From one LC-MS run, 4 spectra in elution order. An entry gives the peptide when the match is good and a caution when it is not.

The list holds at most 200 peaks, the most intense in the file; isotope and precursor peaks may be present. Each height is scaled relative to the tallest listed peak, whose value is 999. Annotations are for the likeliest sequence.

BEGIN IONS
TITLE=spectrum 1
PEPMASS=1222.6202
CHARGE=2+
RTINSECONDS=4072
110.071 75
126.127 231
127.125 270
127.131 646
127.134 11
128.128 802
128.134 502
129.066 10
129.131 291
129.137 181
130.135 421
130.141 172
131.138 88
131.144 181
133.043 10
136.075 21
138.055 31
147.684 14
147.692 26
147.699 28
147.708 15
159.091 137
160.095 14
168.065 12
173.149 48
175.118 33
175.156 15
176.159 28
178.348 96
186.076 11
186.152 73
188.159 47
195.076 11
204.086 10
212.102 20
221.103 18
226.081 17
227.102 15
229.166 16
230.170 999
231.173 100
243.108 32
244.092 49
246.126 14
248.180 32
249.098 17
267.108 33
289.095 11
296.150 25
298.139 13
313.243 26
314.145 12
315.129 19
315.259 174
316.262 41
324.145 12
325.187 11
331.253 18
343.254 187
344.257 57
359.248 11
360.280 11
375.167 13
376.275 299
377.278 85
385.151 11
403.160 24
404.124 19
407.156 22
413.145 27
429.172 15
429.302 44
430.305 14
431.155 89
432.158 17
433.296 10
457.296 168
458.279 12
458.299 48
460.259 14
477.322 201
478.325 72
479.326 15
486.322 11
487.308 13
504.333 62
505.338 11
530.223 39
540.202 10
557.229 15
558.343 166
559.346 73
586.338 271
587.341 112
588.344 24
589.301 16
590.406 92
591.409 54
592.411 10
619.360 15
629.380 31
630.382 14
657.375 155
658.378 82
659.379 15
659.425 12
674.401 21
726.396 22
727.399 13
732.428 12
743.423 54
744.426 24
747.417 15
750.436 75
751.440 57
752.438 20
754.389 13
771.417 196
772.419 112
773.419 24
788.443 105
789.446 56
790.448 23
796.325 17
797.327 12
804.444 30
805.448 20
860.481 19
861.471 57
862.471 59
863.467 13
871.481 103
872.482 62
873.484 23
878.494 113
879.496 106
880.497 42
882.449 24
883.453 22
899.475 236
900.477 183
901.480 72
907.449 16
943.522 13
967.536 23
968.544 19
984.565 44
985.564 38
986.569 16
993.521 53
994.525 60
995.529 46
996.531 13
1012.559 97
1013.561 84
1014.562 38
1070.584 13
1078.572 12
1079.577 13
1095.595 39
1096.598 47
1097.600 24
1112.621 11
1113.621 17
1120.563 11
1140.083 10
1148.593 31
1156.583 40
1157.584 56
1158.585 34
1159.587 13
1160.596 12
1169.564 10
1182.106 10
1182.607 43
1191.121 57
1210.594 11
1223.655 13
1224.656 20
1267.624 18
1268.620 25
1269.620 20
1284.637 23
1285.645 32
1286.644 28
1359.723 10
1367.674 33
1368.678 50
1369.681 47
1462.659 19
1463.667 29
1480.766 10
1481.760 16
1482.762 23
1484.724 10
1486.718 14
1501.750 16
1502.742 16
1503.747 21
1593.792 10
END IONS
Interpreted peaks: 376.275 = y1; 477.322 = y2; 590.406 = y3; 750.436 = y4; 878.494 = y5; 993.521 = y6; 1156.583 = y7; 1284.637 = y8; 343.254 = b1; 457.296 = b2; 586.338 = b3; 657.375 = b4; 771.417 = b5; 899.475 = b6; 1012.559 = b7; 359.248 = y1-NH3; 732.428 = y4-H2O; 860.481 = y5-H2O; 861.471 = y5-NH3; 1267.624 = y8-NH3; 1367.674 = y9-CH4SO; 1480.766 = y10-CH4SO; 754.389 = b5-NH3; 882.449 = b6-NH3; 1095.595 = b8-CH4SO; 1223.655 = b9-CH4SO; 1501.750 = b11-CH4SO; 315.259 = a1; 429.302 = a2; 558.343 = a3; 629.380 = a4; 743.423 = a5; 871.481 = a6; 984.565 = a7; 226.081 = internal NE-H2O; 243.108 = internal NQ; 244.092 = internal NE; 289.095 = internal QC[Carbamidomethyl]; 314.145 = internal ANQ; 315.129 = internal NEA; 375.167 = internal C[Carbamidomethyl]LT; 404.124 = internal DQC[Carbamidomethyl]; 407.156 = internal QYD; 429.172 = internal NEAN; 133.043 = imm C(cam); 136.075 = imm Y; 230.170 = whole tag; 126.127 = tag reporter; 127.125 = tag reporter; 127.131 = tag reporter; 127.134 = tag reporter; 128.128 = tag reporter; 128.134 = tag reporter; 129.131 = tag reporter; 129.137 = tag reporter; 130.135 = tag reporter; 130.141 = tag reporter; 131.138 = tag reporter; 131.144 = tag reporter; 231.173 = whole tag isotope; 316.262 = a1 isotope; 344.257 = b1 isotope; 377.278 = y1 isotope; 430.305 = a2 isotope; 458.299 = b2 isotope; 478.325 = y2 isotope; 479.326 = y2 2nd isotope; 559.346 = a3 isotope; 587.341 = b3 isotope; 588.344 = b3 2nd isotope; 591.409 = y3 isotope; 592.411 = y3 2nd isotope; 630.382 = a4 isotope; 658.378 = b4 isotope; 659.379 = b4 2nd isotope; 744.426 = a5 isotope; 751.440 = y4 isotope; 752.438 = y4 2nd isotope; 772.419 = b5 isotope; 773.419 = b5 2nd isotope; 862.471 = y5-NH3 isotope; 863.467 = y5-NH3 2nd isotope; 872.482 = a6 isotope; 873.484 = a6 2nd isotope; 879.496 = y5 isotope; 880.497 = y5 2nd isotope; 883.453 = b6-NH3 isotope; 900.477 = b6 isotope; 901.480 = b6 2nd isotope; 985.564 = a7 isotope; 986.569 = a7 2nd isotope; 994.525 = y6 isotope; 995.529 = y6 2nd isotope; 996.531 = y6 3rd isotope; 1013.561 = b7 isotope; 1014.562 = b7 2nd isotope; 1096.598 = b8-CH4SO isotope; 1097.600 = b8-CH4SO 2nd isotope; 1157.584 = y7 isotope; 1158.585 = y7 2nd isotope; 1159.587 = y7 3rd isotope; 1224.656 = b9-CH4SO isotope; 1268.620 = y8-NH3 isotope; 1269.620 = y8-NH3 2nd isotope; 1285.645 = y8 isotope; 1286.644 = y8 2nd isotope; 1368.678 = y9-CH4SO isotope; 1369.681 = y9-CH4SO 2nd isotope; 1481.760 = y10-CH4SO isotope; 1482.762 = y10-CH4SO 2nd isotope; 1502.742 = b11-CH4SO isotope; 1503.747 = b11-CH4SO 2nd isotope
Ranking:
1) [TMT6plex]-INEANQLM[Oxidation]QYDQC[Carbamidomethyl]LTK[TMT6plex] picked at isotope +1 99%
Matched intensity: 83%; Observed mass: 2443.226 Da (M+1 peak); Order not fixed by the main ion series: none

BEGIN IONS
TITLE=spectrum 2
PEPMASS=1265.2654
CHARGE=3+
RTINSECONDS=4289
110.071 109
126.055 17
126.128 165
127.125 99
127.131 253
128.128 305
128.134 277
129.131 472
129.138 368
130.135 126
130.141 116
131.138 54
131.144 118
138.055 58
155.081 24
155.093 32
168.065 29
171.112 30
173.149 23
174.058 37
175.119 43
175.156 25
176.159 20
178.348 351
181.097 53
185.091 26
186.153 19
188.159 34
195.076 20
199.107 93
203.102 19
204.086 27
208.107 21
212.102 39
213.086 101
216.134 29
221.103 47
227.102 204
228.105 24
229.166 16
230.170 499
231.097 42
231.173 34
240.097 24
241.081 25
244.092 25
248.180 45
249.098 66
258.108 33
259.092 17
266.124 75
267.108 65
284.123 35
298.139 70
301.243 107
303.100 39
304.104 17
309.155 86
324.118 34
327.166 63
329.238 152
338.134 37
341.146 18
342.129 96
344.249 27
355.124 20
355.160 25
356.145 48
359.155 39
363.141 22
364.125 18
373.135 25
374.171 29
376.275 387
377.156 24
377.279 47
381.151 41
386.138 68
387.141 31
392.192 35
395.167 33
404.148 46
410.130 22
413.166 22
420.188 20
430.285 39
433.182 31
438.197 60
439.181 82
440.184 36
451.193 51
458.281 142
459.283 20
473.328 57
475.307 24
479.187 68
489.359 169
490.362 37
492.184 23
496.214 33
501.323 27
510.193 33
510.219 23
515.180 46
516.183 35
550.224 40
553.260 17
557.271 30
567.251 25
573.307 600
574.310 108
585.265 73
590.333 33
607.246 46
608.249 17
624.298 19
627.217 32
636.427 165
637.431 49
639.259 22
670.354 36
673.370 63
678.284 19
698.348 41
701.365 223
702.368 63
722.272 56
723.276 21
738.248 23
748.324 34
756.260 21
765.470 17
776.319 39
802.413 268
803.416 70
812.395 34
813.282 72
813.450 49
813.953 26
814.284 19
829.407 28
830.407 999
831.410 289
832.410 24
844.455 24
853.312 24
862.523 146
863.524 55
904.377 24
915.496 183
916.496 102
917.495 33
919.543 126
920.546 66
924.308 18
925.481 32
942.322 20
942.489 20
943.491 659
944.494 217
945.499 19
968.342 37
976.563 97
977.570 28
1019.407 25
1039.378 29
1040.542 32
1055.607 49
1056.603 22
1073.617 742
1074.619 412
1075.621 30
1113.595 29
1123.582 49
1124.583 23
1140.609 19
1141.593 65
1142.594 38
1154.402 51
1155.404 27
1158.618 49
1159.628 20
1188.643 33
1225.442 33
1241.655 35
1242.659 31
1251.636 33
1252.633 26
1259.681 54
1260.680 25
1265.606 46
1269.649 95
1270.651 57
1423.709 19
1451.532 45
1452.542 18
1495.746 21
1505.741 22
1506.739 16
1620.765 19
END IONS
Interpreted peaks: 376.275 = y1; 489.359 = y2; 636.427 = y3; 765.470 = y4; 862.523 = y5; 919.543 = y6; 976.563 = y7; 1073.617 = y8; 1188.643 = y9; 1259.681 = y10; 1505.741 = y12; 1620.765 = y13; 329.238 = b1; 458.281 = b2; 573.307 = b3; 701.365 = b4; 830.407 = b5; 943.491 = b6; 1040.542 = b7; 1141.593 = b8; 1269.649 = b9; 1495.746 = b11; 1055.607 = y8-H2O; 812.395 = b5-H2O; 925.481 = b6-H2O; 1123.582 = b8-H2O; 1251.636 = b9-H2O; 301.243 = a1; 430.285 = a2; 673.370 = a4; 802.413 = a5; 915.496 = a6; 1113.595 = a8; 1241.655 = a9; 155.081 = internal PG; 171.112 = internal PT-CO; 181.097 = internal PT-H2O; 185.091 = internal PD-CO; 199.107 = internal PT; 212.102 = internal PGG; 213.086 = internal PD; 227.102 = internal PE; 240.097 = internal QE-H2O; 244.092 = internal DQ; 249.098 = internal EH-H2O; 258.108 = internal QE; 266.124 = internal HQ; 267.108 = internal EH; 284.123 = internal APD; 298.139 = internal PEA; 309.155 = internal PGGP; 324.118 = internal PDE-H2O; 327.166 = internal PTQ; 341.146 = internal ADPG; 342.129 = internal PDE; 355.124 = internal EDQ-H2O; 355.160 = internal QPE; 373.135 = internal EDQ; 374.171 = internal PEF; 377.156 = internal EHQ-H2O; 381.151 = internal HQD; 395.167 = internal EHQ; 413.166 = internal EAPD; 438.197 = internal PGGPE; 479.187 = internal PDEH; 510.193 = internal DEHQ; 510.219 = internal PEAPD; 553.260 = internal PTQPE; 585.265 = internal PGGPEF; 607.246 = internal PDEHQ; 624.298 = internal PTQPEA; 639.259 = internal PEAPDE; 722.272 = internal PDEHQD; 110.071 = imm H; 230.170 = whole tag; 126.128 = tag reporter; 127.125 = tag reporter; 127.131 = tag reporter; 128.128 = tag reporter; 128.134 = tag reporter; 129.131 = tag reporter; 129.138 = tag reporter; 130.135 = tag reporter; 130.141 = tag reporter; 131.138 = tag reporter; 131.144 = tag reporter; 228.105 = internal PE isotope; 231.173 = whole tag isotope; 377.279 = y1 isotope; 459.283 = b2 isotope; 490.362 = y2 isotope; 574.310 = b3 isotope; 608.249 = internal PDEHQ isotope; 637.431 = y3 isotope; 702.368 = b4 isotope; 723.276 = internal PDEHQD isotope; 803.416 = a5 isotope; 831.410 = b5 isotope; 832.410 = b5 2nd isotope; 863.524 = y5 isotope; 916.496 = a6 isotope; 917.495 = a6 2nd isotope; 920.546 = y6 isotope; 944.494 = b6 isotope; 945.499 = b6 2nd isotope; 977.570 = y7 isotope; 1056.603 = y8-H2O isotope; 1074.619 = y8 isotope; 1075.621 = y8 2nd isotope; 1124.583 = b8-H2O isotope; 1142.594 = b8 isotope; 1242.659 = a9 isotope; 1252.633 = b9-H2O isotope; 1260.680 = y10 isotope; 1270.651 = b9 isotope; 1506.739 = y12 isotope
Ranking:
1) [TMT6plex]-VEDQELPTQPEAPDEHQDMDADPGGPEFLK[TMT6plex] picked at isotope +1 90%
2) [TMT6plex]-VEDQELPTQPEAPDEHQ[Deamidated]DMDADPGGPEFLK[TMT6plex] 5%
Matched intensity: 81%; Organism: Homo sapiens; Observed mass: 3792.774 Da (M+1 peak); Order not fixed by the main ion series: P10-E11, A12-Q17, M19-D20

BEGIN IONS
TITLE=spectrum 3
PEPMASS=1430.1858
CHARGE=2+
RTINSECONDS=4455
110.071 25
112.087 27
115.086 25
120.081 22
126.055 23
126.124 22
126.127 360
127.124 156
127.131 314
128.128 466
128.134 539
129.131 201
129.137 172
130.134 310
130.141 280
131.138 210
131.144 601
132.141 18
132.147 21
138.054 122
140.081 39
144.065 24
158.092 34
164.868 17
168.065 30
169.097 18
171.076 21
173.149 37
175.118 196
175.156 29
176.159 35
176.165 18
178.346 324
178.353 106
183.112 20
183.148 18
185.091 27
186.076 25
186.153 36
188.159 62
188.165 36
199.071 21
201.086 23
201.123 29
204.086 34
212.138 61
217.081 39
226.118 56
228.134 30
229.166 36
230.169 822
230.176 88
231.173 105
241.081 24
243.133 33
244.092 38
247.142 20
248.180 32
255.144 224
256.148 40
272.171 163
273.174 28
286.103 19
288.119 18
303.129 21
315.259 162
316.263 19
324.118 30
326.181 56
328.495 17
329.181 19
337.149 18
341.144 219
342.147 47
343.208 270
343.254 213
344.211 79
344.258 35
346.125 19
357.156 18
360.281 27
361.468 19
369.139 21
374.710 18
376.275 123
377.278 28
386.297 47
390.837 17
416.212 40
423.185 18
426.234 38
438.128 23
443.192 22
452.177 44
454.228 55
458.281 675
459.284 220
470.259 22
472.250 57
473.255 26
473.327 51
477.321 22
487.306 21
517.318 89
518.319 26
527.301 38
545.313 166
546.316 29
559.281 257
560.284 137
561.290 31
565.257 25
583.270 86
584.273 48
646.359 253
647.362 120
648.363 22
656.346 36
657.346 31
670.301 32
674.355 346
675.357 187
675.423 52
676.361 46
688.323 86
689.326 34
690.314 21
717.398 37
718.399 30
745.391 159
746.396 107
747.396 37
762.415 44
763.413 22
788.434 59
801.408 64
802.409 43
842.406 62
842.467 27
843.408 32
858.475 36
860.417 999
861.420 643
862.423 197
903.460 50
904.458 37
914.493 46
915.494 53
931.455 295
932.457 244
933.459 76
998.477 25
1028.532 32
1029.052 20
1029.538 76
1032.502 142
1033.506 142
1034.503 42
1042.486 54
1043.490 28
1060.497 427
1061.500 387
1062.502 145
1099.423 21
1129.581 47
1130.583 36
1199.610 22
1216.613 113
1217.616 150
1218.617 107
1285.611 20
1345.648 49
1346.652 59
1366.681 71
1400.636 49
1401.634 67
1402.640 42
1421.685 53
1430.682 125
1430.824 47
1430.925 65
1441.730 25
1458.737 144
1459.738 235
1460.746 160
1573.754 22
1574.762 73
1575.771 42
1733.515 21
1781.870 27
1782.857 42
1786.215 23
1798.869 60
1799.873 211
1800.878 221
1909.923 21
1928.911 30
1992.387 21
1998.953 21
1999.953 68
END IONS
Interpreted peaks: 175.118 = y1; 272.171 = y2; 343.208 = y3; 472.250 = y4; 559.281 = y5; 688.323 = y6; 801.408 = y7; 914.493 = y8; 1028.532 = y9; 1129.581 = y10; 1216.613 = y11; 1345.648 = y12; 1458.737 = y13; 1573.754 = y14; 1798.869 = y16; 1998.953 = y18; 343.254 = b1; 458.281 = b2; 545.313 = b3; 674.355 = b4; 745.391 = b5; 860.417 = b6; 931.455 = b7; 1060.497 = b8; 1285.611 = b10; 1400.636 = b11; 158.092 = y1-NH3; 255.144 = y2-NH3; 326.181 = y3-NH3; 1909.923 = y17-H2O; 527.301 = b3-H2O; 656.346 = b4-H2O; 842.406 = b6-H2O; 1042.486 = b8-H2O; 315.259 = a1; 517.318 = a3; 646.359 = a4; 717.398 = a5; 903.460 = a7; 1032.502 = a8; 169.097 = internal AP; 199.071 = internal SE-H2O; 201.086 = internal EA; 217.081 = internal SE; 226.118 = internal PQ; 228.134 = internal NL; 243.133 = internal LE; 244.092 = internal QD; 288.119 = internal SEA; 303.129 = internal STN; 329.181 = internal TNL; 341.144 = internal PQD; 346.125 = internal ESE; 416.212 = internal STNL; 454.228 = internal PQDL; 470.259 = internal NLLE; 583.270 = internal PQDLE; 670.301 = internal PQDLES; 112.087 = imm R-NH3; 230.169 = whole tag; 126.124 = tag reporter; 126.127 = tag reporter; 127.124 = tag reporter; 127.131 = tag reporter; 128.128 = tag reporter; 128.134 = tag reporter; 129.131 = tag reporter; 129.137 = tag reporter; 130.134 = tag reporter; 130.141 = tag reporter; 131.138 = tag reporter; 131.144 = tag reporter; 132.141 = tag reporter isotope; 132.147 = tag reporter isotope; 231.173 = whole tag isotope; 256.148 = y2-NH3 isotope; 273.174 = y2 isotope; 316.263 = a1 isotope; 342.147 = internal PQD isotope; 344.211 = y3 isotope; 344.258 = b1 isotope; 459.284 = b2 isotope; 473.255 = y4 isotope; 518.319 = a3 isotope; 546.316 = b3 isotope; 560.284 = y5 isotope; 561.290 = y5 2nd isotope; 584.273 = internal PQDLE isotope; 647.362 = a4 isotope; 648.363 = a4 2nd isotope; 657.346 = b4-H2O isotope; 675.357 = b4 isotope; 676.361 = b4 2nd isotope; 689.326 = y6 isotope; 718.399 = a5 isotope; 746.396 = b5 isotope; 747.396 = b5 2nd isotope; 802.409 = y7 isotope; 843.408 = b6-H2O isotope; 861.420 = b6 isotope; 862.423 = b6 2nd isotope; 904.458 = a7 isotope; 915.494 = y8 isotope; 932.457 = b7 isotope; 933.459 = b7 2nd isotope; 1029.538 = y9 isotope; 1033.506 = a8 isotope; 1034.503 = a8 2nd isotope; 1043.490 = b8-H2O isotope; 1061.500 = b8 isotope; 1062.502 = b8 2nd isotope; 1130.583 = y10 isotope; 1217.616 = y11 isotope; 1218.617 = y11 2nd isotope; 1346.652 = y12 isotope; 1401.634 = b11 isotope; 1402.640 = b11 2nd isotope; 1459.738 = y13 isotope; 1460.746 = y13 2nd isotope; 1574.762 = y14 isotope; 1575.771 = y14 2nd isotope; 1799.873 = y16 isotope; 1800.878 = y16 2nd isotope; 1999.953 = y18 isotope
Ranking:
1) [TMT6plex]-LDSEADAEPQDLESTNLLESEAPR picked at isotope +1 60%
2) [TMT6plex]-LDSEADAEPQ[Deamidated]DLESTNLLESEAPR 35%
Organism: Homo sapiens; Observed mass: 2858.357 Da (M+1 peak)

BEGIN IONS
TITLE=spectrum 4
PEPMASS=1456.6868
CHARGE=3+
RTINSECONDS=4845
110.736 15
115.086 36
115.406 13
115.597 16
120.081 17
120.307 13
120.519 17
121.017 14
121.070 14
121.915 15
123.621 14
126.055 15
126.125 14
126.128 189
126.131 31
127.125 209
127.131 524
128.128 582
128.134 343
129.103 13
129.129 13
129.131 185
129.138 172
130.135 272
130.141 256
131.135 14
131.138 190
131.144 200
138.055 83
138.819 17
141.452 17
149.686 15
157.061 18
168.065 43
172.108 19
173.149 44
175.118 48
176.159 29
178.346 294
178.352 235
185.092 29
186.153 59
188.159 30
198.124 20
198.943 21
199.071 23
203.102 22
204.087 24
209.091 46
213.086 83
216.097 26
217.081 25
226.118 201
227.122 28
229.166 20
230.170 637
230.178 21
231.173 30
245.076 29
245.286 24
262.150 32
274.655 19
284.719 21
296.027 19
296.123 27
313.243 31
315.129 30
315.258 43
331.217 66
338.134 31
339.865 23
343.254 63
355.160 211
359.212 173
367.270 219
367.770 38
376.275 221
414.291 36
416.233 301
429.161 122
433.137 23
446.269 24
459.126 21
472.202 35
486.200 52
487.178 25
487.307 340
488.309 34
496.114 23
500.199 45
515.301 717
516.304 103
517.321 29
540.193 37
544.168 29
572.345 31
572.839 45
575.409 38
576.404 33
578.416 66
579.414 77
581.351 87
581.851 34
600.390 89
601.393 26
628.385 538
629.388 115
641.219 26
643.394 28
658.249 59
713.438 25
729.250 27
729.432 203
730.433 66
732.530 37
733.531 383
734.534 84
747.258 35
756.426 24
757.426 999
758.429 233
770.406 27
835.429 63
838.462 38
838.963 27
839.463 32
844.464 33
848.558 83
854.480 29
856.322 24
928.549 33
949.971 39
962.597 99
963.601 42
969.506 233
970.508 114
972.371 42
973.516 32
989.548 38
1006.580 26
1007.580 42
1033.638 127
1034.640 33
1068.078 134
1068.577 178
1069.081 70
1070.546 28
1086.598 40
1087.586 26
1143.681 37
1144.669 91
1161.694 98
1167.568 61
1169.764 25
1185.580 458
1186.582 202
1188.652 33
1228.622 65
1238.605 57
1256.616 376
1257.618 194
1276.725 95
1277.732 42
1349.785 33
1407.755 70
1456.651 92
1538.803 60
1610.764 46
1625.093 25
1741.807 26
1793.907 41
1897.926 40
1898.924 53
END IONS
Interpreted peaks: 376.275 = y1; 733.531 = y2; 367.270 = y2++; 848.558 = y3; 962.597 = y4; 1033.638 = y5; 517.321 = y5++; 1161.694 = y6; 581.351 = y6++; 1276.725 = y7; 1407.755 = y8; 1538.803 = y9; 1897.926 = y12; 359.212 = b1; 416.233 = b2; 515.301 = b3; 628.385 = b4; 757.426 = b5; 854.480 = b6; 969.506 = b7; 1070.546 = b8; 1185.580 = b9; 1256.616 = b10; 1610.764 = b13; 1741.807 = b14; 1143.681 = y6-H2O; 1144.669 = y6-NH3; 572.345 = y6-H2O++; 572.839 = y6-NH3++; 1167.568 = b9-H2O; 1238.605 = b10-H2O; 331.217 = a1; 487.307 = a3; 600.390 = a4; 729.432 = a5; 1228.622 = a10; 185.092 = internal PD-CO; 198.124 = internal PQ-CO; 199.071 = internal DT-H2O; 213.086 = internal PD; 217.081 = internal DT; 226.118 = internal PQ; 245.076 = internal DE; 315.129 = internal ENA; 355.160 = internal PQE; 429.161 = internal PDTD; 433.137 = internal EMGD; 486.200 = internal PQEM; 500.199 = internal PDTDA; 658.249 = internal PQEMGD; 230.170 = whole tag; 126.125 = tag reporter; 126.128 = tag reporter; 126.131 = tag reporter; 127.125 = tag reporter; 127.131 = tag reporter; 128.128 = tag reporter; 128.134 = tag reporter; 129.129 = tag reporter; 129.131 = tag reporter; 129.138 = tag reporter; 130.135 = tag reporter; 130.141 = tag reporter; 131.135 = tag reporter; 131.138 = tag reporter; 131.144 = tag reporter; 227.122 = internal PQ isotope; 231.173 = whole tag isotope; 367.770 = y2++ isotope; 488.309 = a3 isotope; 516.304 = b3 isotope; 581.851 = y6++ isotope; 601.393 = a4 isotope; 629.388 = b4 isotope; 730.433 = a5 isotope; 734.534 = y2 isotope; 758.429 = b5 isotope; 963.601 = y4 isotope; 970.508 = b7 isotope; 1034.640 = y5 isotope; 1186.582 = b9 isotope; 1257.618 = b10 isotope; 1277.732 = y7 isotope; 1898.924 = y12 isotope
Ranking:
1) [TMT6plex]-EGVIEPDTDAPQEMGDENAEITEEMMDQANDK[TMT6plex]K[TMT6plex] picked at isotope +1 95%
Matched intensity: 79%; Organism: Homo sapiens; Observed mass: 4367.039 Da (M+1 peak); Order not fixed by the main ion series: P11-E13, G15-I21, T22-E24

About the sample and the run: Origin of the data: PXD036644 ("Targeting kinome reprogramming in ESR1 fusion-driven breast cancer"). The study covers Homo sapiens and Mus musculus. Conditions of this sample: material: patient-derived xenograft tumor; clinical group: ER-positive breast cancer; fraction: 04. Proteins were proteolysed with trypsin. Spectra from LTQ Orbitrap, fragmentation method HCD.